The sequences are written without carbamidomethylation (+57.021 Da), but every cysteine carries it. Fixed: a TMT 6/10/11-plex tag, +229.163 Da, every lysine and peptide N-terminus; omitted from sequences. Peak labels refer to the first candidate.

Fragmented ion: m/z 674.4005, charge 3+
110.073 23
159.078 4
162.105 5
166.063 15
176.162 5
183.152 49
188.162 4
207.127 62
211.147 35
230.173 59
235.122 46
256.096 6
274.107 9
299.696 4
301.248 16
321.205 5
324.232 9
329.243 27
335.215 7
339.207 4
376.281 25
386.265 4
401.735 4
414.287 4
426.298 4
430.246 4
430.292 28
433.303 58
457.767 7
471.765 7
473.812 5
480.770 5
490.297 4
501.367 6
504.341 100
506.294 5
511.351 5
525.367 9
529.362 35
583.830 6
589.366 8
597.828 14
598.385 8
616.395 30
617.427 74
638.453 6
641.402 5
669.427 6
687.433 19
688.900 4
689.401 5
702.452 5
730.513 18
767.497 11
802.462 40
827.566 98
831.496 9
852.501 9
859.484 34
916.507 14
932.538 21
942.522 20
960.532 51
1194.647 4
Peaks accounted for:
y1+	376.281
y2+	504.341
y3+	641.402
y3++	321.205
y5+	852.501
b2+	490.297
b3+	589.366
b4+	702.452
b5+	831.496
b2-CH4SO+	426.298
b3-CH4SO+	525.367
b4-CH4SO+	638.453
b5-CH4SO+	767.497
imm H	110.073
tag ion	230.173
Leading candidate: M[Oxidation]IVIEPIQPNHQK, very high, 99%
Modified residues: oxidation on M1
Formula: C85[13C]8H155N21[15N]2O24S
Calculated mass: 2020.1545 Da
Precursor mass error: +12.4 ppm
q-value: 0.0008
Protein's organism: Desulfitobacterium hafniense
Neutral mass: 2020.180 Da
Residues whose order the peaks leave open: M1-I2, P6-Q8, P9-N10

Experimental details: Species of origin: Desulfitobacterium hafniense DCB-2. The peptides come from proteins digested with trypsin. Spectra were recorded on Orbitrap Fusion Lumos using HCD fragmentation.